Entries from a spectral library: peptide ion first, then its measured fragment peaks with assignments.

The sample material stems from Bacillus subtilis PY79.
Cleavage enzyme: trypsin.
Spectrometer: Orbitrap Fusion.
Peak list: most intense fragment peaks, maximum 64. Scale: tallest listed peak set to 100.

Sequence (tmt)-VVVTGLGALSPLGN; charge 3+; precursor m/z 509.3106
    110.072:38
    120.081:43
    123.081:13
    133.061:20 "y1+"
    159.092:20
    173.056:22 "y2-NH3+"
    176.160:7
    178.233:12
    183.150:24
    185.093:6
    190.083:12 "y2+"
    211.145:12
    213.101:16
    223.095:8
    230.171:52 "intact tag"
    248.182:49
    259.264:100
    268.167:9 "internal PLG"
    271.144:10
    298.177:8 "internal LSP"
    303.146:14
    329.240:20 "b1+"
    334.222:10
    343.256:7
    376.277:25
    400.221:13 "y4+"
    417.151:8
    421.257:6
    428.309:40 "b2+"
    435.200:6
    447.245:7
    449.216:6
    449.253:8
    471.314:11
    473.295:8
    487.309:7
    489.361:9
    491.100:15
    496.780:6
    525.291:28
    527.378:34 "b3+"
    542.352:7
    543.359:11
    579.823:16
    588.360:9
    592.368:13
    600.393:7
    610.416:21 "b4-H2O+"
    616.353:14
    628.425:22 "b4+"
    641.422:12
    667.437:14 "b5-H2O+"
    685.447:80 "b5+"
    715.456:6
    717.398:9
    718.404:19
    739.402:6
    798.533:29 "b6+"
    820.444:13
    855.552:55 "b7+"
    926.590:37 "b8+"
    975.611:13
    1049.576:10
    1108.697:7 "b10-H2O+"
Confidence: 99%

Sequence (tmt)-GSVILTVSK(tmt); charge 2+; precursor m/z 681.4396
    110.072:4
    136.076:1
    175.119:1
    176.160:3
    183.150:1
    188.160:3
    230.171:26 "intact tag"
    248.182:17
    259.197:1 "a1+"
    259.264:100
    287.193:3 "b1+"
    301.208:1
    315.265:2
    346.230:3 "a2+"
    374.225:11 "b2+"
    376.277:10 "y1+"
    400.277:2
    443.283:1
    445.299:10 "y6++"
    463.309:13 "y2+"
    473.294:19 "b3+"
    513.361:2
    558.384:4 "a4+"
    562.378:6 "y3+"
    584.400:1
    586.378:21 "b4+"
    592.350:1
    611.353:1
    619.388:1
    641.385:1
    659.431:1
    663.426:13 "y4+"
    671.468:1 "a5+"
    672.439:2 "precursor-H2O++"
    699.463:15 "b5+"
    707.388:1
    710.395:2
    712.458:3
    756.486:2
    772.515:1 "a6+"
    776.511:13 "y5+"
    782.500:7 "b6-H2O+"
    800.511:13 "b6+"
    806.517:1
    840.517:2
    842.459:2
    871.583:2 "y6-H2O+"
    881.569:5 "b7-H2O+"
    889.595:9 "y6+"
    899.580:6 "b7+"
    986.610:4 "b8+"
    988.663:3 "y7+"
    1004.623:1
    1075.694:1 "y8+"
    1132.714:3
    1169.790:2
    1186.739:3
    1203.747:30
    1312.753:2
    1361.881:89 "precursor+"
Confidence: 99%

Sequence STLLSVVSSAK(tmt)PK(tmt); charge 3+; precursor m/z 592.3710
    110.071:7
    116.071:3
    143.082:3
    159.113:6 "internal SV-CO"
    161.092:4 "a2+"
    171.077:11 "b2-H2O+"
    176.160:4
    178.232:4
    187.108:7 "internal SV"
    189.087:9 "b2+"
    199.181:5 "internal LL-CO"
    201.124:3 "internal LS"
    227.176:4 "internal LL"
    230.171:39 "intact tag"
    239.139:3
    248.181:20
    259.268:90
    282.182:5
    284.161:40 "b3-H2O+"
    286.177:3 "internal SVV"
    296.198:5 "internal LLS-H2O"
    302.172:8 "b3+"
    313.245:3
    314.208:3 "internal LLS"
    315.260:3
    339.167:5
    371.193:4
    376.277:14 "y1+"
    386.261:3
    452.252:6
    455.319:3 "y2-H2O+"
    470.262:4
    473.330:71 "y2+"
    516.336:4 "internal SAK(tmt)"
    575.373:3
    603.368:11 "internal SSAK(tmt)"
    671.930:4 "y9-H2O++"
    672.462:4
    674.445:3
    702.437:12
    743.500:3
    801.506:5
    830.529:3
    830.592:13 "y3+"
    860.542:5
    888.539:14
    901.628:22 "y4+"
    917.561:12
    988.659:34 "y5+"
    1001.622:4
    1016.630:16
    1057.695:4
    1075.691:92 "y6+"
    1115.698:9
    1156.745:4 "y7-H2O+"
    1174.761:100 "y7+"
    1183.731:15
    1202.730:19
    1273.828:42 "y8+"
    1315.816:6
    1360.861:93 "y9+"
    1455.935:3 "y10-H2O+"
    1473.945:27 "y10+"
    1587.029:4 "y11+"
Confidence: 99%

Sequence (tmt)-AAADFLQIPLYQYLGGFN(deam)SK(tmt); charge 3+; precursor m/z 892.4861
    101.071:3 "imm. Q"
    120.081:6 "imm. F"
    136.076:9 "imm. Y"
    176.160:1
    181.098:3
    183.150:16 "internal IP-CO"
    211.145:20 "internal IP"
    230.171:12 "intact tag"
    242.151:3 "internal LQ"
    247.109:1
    249.161:3 "internal LY-CO"
    259.269:30
    264.135:2 "internal YQ-CO"
    275.104:2
    277.156:2 "internal LY"
    292.130:10 "internal YQ"
    301.209:4 "b1+"
    346.214:2
    372.246:5 "b2+"
    374.209:8 "internal PLY"
    376.277:11 "y1+"
    391.236:4
    405.215:3 "internal LYQ"
    443.283:6 "b3+"
    455.195:2 "internal YQY"
    462.306:1
    463.310:65 "y2+"
    473.765:2
    474.271:3
    502.268:11 "internal PLYQ"
    523.258:1
    532.331:2
    558.311:52 "b4+"
    561.312:1 "y3-NH3+"
    578.337:27 "y3+"
    620.312:1
    637.338:2
    665.332:3 "internal PLYQY"
    677.385:5 "a5+"
    705.380:76 "b5+"
    725.406:9 "y4+"
    772.458:1
    782.428:13 "y5+"
    790.469:7 "a6+"
    818.464:57 "b6+"
    821.440:3 "y6-H2O+"
    835.490:11
    839.449:37 "y6+"
    918.527:13 "a7+"
    928.515:2 "b7-H2O+"
    945.522:1
    946.523:100 "b7+"
    952.533:15 "y7+"
    1015.615:3
    1031.612:5 "a8+"
    1042.586:2 "b8-NH3+"
    1059.607:43 "b8+"
    1115.596:9 "y8+"
    1225.647:1 "y9-H2O+"
    1226.633:3 "y9-NH3+"
    1243.649:2 "y9+"
    1269.740:2 "b10+"
    1406.717:1 "y10+"
    1616.859:1 "y12+"
Confidence: 99%